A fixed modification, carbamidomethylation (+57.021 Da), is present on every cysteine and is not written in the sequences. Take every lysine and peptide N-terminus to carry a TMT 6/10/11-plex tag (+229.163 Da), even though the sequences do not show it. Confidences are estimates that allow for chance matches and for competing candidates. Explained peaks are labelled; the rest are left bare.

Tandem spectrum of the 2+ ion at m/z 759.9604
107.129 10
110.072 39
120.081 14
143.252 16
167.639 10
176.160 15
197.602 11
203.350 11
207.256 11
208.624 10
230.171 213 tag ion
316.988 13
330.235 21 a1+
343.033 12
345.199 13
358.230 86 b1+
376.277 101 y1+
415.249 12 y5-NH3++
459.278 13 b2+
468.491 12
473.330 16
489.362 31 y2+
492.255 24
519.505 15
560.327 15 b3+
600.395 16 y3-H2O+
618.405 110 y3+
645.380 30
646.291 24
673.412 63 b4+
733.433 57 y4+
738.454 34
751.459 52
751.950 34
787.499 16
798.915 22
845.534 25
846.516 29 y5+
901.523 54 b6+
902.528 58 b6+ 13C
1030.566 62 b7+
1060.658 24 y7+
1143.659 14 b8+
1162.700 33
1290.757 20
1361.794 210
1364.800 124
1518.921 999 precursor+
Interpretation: QTTLIDELK - 0.99
Modifications: only the fixed ones; Formula: C62[13C]8H121N13[15N]2O21; Calculated mass: 1517.9071 Da; Precursor mass error: -0.5 ppm; Share of listed intensity explained: 69%; Bonds covered: 8 of 8; Precursor neutral mass: 1517.906 Da

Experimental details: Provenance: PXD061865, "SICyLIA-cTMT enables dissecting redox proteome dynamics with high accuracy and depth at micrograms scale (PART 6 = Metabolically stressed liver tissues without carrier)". The sample is from Mus musculus. This study develops SICyLIA-TMT, which labels reduced and reversibly oxidized cysteines with light and heavy iodoacetamide and multiplexes samples with TMT, to quantify cysteine oxidation and protein levels together. This part measures liver tissue from leptin-deficient obese ob/ob mice and lean wild-type mice without a carrier channel, with all samples mixed in one TMT set. Sample conditions: strain: C57BL/6J background; material: liver; tmt channels: wild type and ob/ob mouse livers. Protein cleavage by trypsin. Recorded on Orbitrap Fusion Lumos. Peaks come from MaxQuant's processed lists, in which most multiply charged fragments are given as 1+.